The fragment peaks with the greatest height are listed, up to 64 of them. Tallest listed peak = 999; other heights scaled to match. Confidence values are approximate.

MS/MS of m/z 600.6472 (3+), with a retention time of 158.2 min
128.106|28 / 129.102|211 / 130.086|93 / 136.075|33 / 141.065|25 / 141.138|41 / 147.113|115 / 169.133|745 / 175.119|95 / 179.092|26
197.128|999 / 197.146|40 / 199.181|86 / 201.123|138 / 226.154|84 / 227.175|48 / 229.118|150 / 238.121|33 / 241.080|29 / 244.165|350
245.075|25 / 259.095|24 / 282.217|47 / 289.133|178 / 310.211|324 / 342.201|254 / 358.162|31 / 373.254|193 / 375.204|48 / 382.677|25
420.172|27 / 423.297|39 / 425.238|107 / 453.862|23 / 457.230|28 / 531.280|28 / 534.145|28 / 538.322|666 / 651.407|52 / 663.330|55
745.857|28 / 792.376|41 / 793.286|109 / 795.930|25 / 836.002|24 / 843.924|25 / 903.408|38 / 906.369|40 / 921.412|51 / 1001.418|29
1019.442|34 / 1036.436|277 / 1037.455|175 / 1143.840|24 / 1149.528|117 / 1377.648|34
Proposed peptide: [+26.0157]-LGILDLLDEEC[+57.0215]KMPK
ID confidence: 0.90
Mods: an acetaldehyde adduct on the N-terminus and carbamidomethylation on C11 | Error: -0.6 ppm | Protein match: Unconventional myosin-Va (Myo5a, Q99104) | Residues: 503-517 | Protein's organism: Mus musculus | Precursor neutral mass: 1798.920 Da | Order taken from the database: L1-G2, C11-K12
Annotation: 129.102 [y1-H2O]; 130.086 [y1-NH3]; 147.113 [y1]; 169.133 [a2]; 197.128 [b2]; 199.181 [internal IL-CO]; 201.123 [internal LD-CO]; 226.154 [y2-H2O]; 227.175 [internal IL]; 229.118 [internal LD]; 244.165 [y2]; 245.075 [internal DE]; 282.217 [a3]; 289.133 [internal C[+57.0215]K]; 310.211 [b3]; 342.201 [internal ILD]; 358.162 [internal LDE]; 375.204 [y3]; 420.172 [internal C[+57.0215]KM]; 423.297 [b4]; 457.230 [internal DLLD]; 534.145 [internal DEEC[+57.0215]]; 538.322 [b5]; 651.407 [b6]; 663.330 [y5]; 745.857 [y12++]; 792.376 [y6]; 903.408 [y7-H2O]; 921.412 [y7]; 1036.436 [y8]; 1149.528 [y9]; 1377.648 [y11]

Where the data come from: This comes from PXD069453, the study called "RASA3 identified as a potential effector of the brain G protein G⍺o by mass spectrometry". This one is from Mus musculus. Proteins were proteolysed with trypsin. Instrument = Q Exactive Plus; fragmentation = HCD.